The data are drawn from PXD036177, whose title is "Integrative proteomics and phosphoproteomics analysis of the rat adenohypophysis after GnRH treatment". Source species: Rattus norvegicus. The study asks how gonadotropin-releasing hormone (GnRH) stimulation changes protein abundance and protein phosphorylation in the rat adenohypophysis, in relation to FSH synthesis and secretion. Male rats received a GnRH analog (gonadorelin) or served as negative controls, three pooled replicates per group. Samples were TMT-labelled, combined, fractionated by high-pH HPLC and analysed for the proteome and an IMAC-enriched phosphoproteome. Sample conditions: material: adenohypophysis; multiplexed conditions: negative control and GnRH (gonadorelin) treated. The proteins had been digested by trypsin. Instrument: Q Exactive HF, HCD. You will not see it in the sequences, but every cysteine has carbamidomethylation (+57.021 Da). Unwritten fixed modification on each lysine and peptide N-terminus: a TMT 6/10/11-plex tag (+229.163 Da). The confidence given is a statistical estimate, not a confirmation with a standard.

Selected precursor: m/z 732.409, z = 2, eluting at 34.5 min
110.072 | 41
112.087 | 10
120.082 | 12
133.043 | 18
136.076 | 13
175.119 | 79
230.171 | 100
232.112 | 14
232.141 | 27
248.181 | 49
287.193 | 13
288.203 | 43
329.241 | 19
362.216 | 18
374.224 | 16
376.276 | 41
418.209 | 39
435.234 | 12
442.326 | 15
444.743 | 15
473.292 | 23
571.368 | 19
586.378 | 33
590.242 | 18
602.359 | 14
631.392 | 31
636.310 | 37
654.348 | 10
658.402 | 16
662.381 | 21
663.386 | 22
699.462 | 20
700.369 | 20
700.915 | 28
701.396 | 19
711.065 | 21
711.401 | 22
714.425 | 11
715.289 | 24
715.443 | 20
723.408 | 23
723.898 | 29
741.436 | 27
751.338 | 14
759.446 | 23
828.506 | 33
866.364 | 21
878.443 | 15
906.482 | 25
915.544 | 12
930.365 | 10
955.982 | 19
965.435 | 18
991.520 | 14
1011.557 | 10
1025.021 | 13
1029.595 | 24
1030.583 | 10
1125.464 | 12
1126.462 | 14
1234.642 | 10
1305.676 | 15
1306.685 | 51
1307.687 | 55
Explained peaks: y1 +R (175.12); y3 +PY (435.23); y5 +SN (636.31); y7 +LE (878.44); y8 +L (991.52); b1 +G (287.19); b2 +S (374.22); b3 +V (473.29); b4 +L (586.38); b5 +L (699.46); b6 +E (828.51); b7 +S (915.54); b8 +N (1029.60); y3-NH3 (418.21); b8-H2O (1011.56); parent-H2O++ (723.41); parent-NH3++ (723.90); R-NH3 immonium (112.09); Y immonium (136.08); tag ion (230.17)
Best hit: GSVLLESNPYR - very high
Modified residues: only the fixed ones
Formula: C62[13C]4H107N16[15N]O20
Calculated monoisotopic mass: 1462.7983 Da
Share of listed intensity explained: 36%
Cleavages seen: 9 of 10
Protein: Clathrin heavy chain 1 (Cltc, P11442)
Species: Rattus norvegicus
Neutral mass: 1462.803 Da
Termini: one end was not made by the enzyme